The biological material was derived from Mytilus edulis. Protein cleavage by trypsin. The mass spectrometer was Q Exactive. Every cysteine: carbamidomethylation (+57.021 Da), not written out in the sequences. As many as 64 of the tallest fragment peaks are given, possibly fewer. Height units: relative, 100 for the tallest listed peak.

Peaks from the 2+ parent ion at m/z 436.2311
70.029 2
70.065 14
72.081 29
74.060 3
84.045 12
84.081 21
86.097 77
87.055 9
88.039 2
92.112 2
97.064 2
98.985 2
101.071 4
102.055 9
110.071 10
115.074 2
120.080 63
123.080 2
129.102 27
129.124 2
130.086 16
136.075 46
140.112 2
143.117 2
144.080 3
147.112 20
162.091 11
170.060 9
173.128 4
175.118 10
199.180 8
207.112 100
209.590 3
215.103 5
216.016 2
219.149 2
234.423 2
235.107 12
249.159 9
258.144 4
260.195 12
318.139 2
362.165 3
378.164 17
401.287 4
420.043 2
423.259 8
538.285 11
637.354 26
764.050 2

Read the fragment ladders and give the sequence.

The precursor ion at m/z 436.2311 carries charge 2+, so its neutral mass is 870.448 Da.

From a start of water plus a proton (19.018), the y ions read from the C-terminal end:
y1 147.112: +128.094 = K
y2 260.195: +113.083 = L/I
y3 423.259: +163.064 = Y
y4 538.285: +115.026 = D
y5 637.354: +99.069 = V
From the end of the y ladder to the whole peptide (MH+): 234.10 = maybe A + Y, or F + S, or H + P; order not shown

Result: <gap 234.10>VDYLK, incomplete where a mass is shown. I and L are not distinguished.

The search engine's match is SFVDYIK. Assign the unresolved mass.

234.10 Da is SF, whose residues add up to 234.100.
The peptide's calculated mass is 870.449 Da.

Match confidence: 99%
Fragment assignments: y1 (147.112), y2 (260.195), y3 (423.259), y4 (538.285), y5 (637.354), b2 (235.107), y1-H2O (129.102), y1-NH3 (130.086), a2 (207.112), internal-VD (215.103), internal-VDY (378.164), imm(V) (72.081), imm(K-NH3) (84.081), imm(L/I) (86.097), imm(D) (88.039), imm(F) (120.080), imm(Y) (136.075)